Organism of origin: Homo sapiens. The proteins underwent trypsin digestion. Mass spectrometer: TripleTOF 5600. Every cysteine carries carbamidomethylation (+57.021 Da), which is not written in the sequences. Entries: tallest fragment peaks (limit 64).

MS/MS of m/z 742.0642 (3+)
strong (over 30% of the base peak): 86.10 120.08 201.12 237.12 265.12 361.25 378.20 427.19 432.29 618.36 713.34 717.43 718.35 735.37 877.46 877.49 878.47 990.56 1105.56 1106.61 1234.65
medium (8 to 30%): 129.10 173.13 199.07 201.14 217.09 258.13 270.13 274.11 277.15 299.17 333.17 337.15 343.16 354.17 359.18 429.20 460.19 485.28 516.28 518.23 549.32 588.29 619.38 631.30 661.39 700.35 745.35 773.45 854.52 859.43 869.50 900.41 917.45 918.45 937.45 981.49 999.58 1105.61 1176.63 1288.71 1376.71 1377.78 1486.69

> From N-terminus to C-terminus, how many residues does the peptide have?
Residue count: 20.

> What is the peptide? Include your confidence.
* TYLVGNSLSLADLCVWATLK	0.99

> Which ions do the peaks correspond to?
Imm-L/I = 86.10, a2 = 237.12, b2 = 265.12, b3 = 378.20, y4 = 432.29, b5-18 = 516.28, y5 = 618.36, b6-17 = 631.30, y6 = 717.43, b7-17 = 718.35, b7 = 735.37, y7 = 877.46, b9-17 = 918.45, y8 = 990.56, y9 = 1105.56, b12 = 1234.65, y12 = 1376.71

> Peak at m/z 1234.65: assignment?
Peak m/z 1234.65 -> b12: the first 12 residues (TYLVGNSLSLAD), charge 1+.